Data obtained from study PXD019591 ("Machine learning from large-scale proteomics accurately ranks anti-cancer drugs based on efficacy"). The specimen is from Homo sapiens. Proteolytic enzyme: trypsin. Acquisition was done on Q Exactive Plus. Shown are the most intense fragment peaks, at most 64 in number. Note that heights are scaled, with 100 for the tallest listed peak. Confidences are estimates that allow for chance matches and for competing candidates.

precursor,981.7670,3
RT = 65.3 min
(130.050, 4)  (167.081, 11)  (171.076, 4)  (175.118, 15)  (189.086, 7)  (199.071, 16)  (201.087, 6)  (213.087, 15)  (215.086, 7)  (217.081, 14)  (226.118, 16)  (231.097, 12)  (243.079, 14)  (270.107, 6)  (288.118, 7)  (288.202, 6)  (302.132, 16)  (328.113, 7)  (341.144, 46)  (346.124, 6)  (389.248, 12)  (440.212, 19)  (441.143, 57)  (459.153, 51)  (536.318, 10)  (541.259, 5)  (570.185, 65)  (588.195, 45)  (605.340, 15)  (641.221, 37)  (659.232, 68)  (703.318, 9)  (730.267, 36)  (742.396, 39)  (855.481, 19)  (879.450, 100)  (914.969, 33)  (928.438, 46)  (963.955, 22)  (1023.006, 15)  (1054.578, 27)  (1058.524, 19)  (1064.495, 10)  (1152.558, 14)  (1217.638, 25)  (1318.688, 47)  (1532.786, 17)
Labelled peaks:
ion	m/z
y1 +R	175.118
y2 +L	288.202
y3 +T	389.248
y4 +F	536.318
y5 +S[Phospho]	703.318
y8 2+ +QLH	541.259
y9 +A	1152.558
y15 2+	928.438
y16 2+ +A	963.955
b2 +[Gln->pyro-Glu]-QM	243.079
b4 +DT	459.153
b5 +E	588.195
b6 +A	659.232
b7 +A	730.267
y5-H3PO4	605.340
y6-H3PO4	742.396
y7-H3PO4	855.481
y8-NH3	1064.495
y9-H3PO4	1054.578
y10-H3PO4	1217.638
y11-H3PO4	1318.688
y13-H3PO4	1532.786
y15-H3PO4 2+	879.450
y16-H3PO4 2+	914.969
y18-H3PO4 2+	1023.006
y19-H3PO4 2+	1058.524
b4-H2O	441.143
b5-H2O	570.185
b6-H2O	641.221
a2	215.086
internal DT-CO	189.086
internal DT-H2O	199.071
internal EA	201.087
internal TE-H2O	213.087
internal DT	217.081
internal PQ	226.118
internal TE	231.097
internal ASE-H2O	270.107
internal ASE	288.118
internal TEA	302.132
internal DTE-H2O	328.113
internal PQD	341.144
internal DTE	346.124
internal PQDV	440.212
Top candidate: [Gln->pyro-Glu]-QMDTEAAASEAPQDVTYAQLHS[Phospho]FTLR
Match probability: 0.99
PTMs: cyclisation to pyroglutamate on the N-terminus and phosphorylation on S22
Chemical formula: C123H188N33O47PS
Monoisotopic mass: 2942.2794 Da
Error: -0.1 ppm
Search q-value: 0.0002
From protein: Leukocyte immunoglobulin-like receptor subfamily B member 4 (LILRB4, Q8NHJ6)
Taxon: Homo sapiens
Measured neutral mass: 2942.279 Da